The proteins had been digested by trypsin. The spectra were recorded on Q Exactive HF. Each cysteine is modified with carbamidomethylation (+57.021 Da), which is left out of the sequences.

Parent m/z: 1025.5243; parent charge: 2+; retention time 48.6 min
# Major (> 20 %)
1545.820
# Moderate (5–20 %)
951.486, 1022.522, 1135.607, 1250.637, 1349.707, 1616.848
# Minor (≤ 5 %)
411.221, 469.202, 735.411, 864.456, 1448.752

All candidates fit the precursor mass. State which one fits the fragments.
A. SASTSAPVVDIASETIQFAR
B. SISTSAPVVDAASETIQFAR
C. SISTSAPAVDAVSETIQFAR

A, i.e. SASTSAPVVDIASETIQFAR. A count of matched b and y ions gives 10 for A, 4 for B and 3 for C.

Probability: 99%
Fragment assignments: {"internal PVVD": 411.22, "y6": 735.41, "y7": 864.46, "y8": 951.49, "y9": 1022.52, "y10": 1135.61, "y11": 1250.64, "y12": 1349.71, "y13": 1448.75, "y14": 1545.82, "y15": 1616.85}